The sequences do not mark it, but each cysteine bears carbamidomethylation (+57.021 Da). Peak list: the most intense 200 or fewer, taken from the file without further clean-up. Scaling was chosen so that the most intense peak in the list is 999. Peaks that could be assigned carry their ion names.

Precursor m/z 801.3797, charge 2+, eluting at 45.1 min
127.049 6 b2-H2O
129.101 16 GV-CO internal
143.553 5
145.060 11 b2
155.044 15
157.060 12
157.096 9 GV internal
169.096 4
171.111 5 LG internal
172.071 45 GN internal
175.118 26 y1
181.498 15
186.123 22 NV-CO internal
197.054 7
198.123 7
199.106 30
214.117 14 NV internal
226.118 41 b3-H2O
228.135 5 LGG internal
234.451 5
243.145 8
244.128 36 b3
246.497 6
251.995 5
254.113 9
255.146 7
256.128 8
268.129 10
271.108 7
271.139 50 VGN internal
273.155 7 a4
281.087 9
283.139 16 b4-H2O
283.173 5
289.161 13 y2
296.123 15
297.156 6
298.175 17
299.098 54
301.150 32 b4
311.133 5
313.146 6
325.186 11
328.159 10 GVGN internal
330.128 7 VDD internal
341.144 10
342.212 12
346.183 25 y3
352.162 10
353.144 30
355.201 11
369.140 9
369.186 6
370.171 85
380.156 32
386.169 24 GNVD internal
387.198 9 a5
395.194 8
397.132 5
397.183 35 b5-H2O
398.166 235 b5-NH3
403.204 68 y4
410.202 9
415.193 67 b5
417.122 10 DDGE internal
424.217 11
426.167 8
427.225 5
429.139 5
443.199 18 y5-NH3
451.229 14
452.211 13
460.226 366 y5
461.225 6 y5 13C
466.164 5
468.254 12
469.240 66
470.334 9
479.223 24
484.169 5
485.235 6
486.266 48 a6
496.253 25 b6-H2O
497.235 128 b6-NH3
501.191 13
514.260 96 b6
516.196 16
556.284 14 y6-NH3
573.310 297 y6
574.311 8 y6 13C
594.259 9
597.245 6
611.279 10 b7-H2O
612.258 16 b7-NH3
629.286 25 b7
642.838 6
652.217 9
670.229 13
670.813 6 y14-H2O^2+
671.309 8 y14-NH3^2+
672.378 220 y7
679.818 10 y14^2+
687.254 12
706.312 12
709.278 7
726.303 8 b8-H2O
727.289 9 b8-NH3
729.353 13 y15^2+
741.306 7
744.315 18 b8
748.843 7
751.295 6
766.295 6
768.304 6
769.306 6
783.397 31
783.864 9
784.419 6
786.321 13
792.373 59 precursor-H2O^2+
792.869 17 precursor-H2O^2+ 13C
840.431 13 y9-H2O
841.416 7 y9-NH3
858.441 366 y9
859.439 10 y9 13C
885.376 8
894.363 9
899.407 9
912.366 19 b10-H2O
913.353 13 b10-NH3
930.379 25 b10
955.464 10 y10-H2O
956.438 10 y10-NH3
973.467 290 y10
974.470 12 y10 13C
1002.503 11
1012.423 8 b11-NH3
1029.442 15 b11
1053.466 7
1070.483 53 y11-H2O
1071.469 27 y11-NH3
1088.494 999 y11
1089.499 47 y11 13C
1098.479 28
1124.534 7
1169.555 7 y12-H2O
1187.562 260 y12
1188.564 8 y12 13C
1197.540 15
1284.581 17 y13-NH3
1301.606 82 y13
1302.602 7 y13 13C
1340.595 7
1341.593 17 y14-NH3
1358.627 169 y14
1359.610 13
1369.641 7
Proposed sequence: SGVGNVDDGEVLGGGNR
Estimated probability: 0.99
Calculated mass: 1600.7441 Da; Precursor mass error: +0.4 ppm; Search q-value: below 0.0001; Species: Pisum sativum; Observed mass: 1600.745 Da

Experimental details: Taxonomy: Lathyrus oleraceus. Sample conditions: material: chloroplast membrane fraction; extract: sucrose gradient membrane fraction, in-gel tryptic digest. enzyme=trypsin. Acquisition instrument: Orbitrap Eclipse.